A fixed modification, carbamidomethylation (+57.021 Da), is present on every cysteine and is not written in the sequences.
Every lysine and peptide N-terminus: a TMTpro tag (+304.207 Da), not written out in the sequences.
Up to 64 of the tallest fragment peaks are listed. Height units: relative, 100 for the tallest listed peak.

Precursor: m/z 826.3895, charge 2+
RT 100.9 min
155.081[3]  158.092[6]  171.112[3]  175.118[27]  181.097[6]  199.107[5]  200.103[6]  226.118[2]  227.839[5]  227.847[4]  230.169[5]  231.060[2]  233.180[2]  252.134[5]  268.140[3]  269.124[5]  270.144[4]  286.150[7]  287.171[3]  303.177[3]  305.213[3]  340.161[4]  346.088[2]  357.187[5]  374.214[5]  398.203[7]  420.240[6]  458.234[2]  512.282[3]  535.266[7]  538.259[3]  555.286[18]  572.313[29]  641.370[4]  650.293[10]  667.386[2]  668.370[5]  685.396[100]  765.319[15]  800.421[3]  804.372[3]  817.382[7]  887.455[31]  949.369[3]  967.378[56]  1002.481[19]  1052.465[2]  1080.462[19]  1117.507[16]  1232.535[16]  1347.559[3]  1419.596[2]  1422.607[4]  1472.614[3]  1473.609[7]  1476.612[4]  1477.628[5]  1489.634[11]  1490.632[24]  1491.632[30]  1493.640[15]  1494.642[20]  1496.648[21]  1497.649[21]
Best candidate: DDDDSDIPTAQR 0.99
Modified residues: only the fixed ones
Protein's organism: Homo sapiens
Measured neutral mass: 1650.764 Da
Stretches of unproven order: P8-T9
Fragment assignments:
* 175.118 = y1+
* 303.177 = y2+
* 374.214 = y3+
* 572.313 = y5+
* 685.396 = y6+
* 800.421 = y7+
* 887.455 = y8+
* 1002.481 = y9+
* 1117.507 = y10+
* 1232.535 = y11+
* 420.240 = b1+
* 535.266 = b2+
* 650.293 = b3+
* 765.319 = b4+
* 967.378 = b6+
* 1080.462 = b7+
* 158.092 = y1-NH3+
* 286.150 = y2-NH3+
* 357.187 = y3-NH3+
* 458.234 = y4-NH3+
* 555.286 = y5-NH3+
* 667.386 = y6-H2O+
* 668.370 = y6-NH3+
* 949.369 = b6-H2O+
* 1052.465 = a7+
* 817.382 = p-H2O++
* 171.112 = int PT-CO
* 181.097 = int PT-H2O
* 199.107 = int PT
* 200.103 = int AQ
* 231.060 = int DD
* 252.134 = int PTA-H2O
* 270.144 = int PTA
* 346.088 = int DDD
* 398.203 = int PTAQ
* 305.213 = tag ion

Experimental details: The material is from Homo sapiens. Experimental condition: method: TMTpro 18-plex, Orbitrap HCD MS2. Proteins were proteolysed with trypsin. Dissociation method: HCD.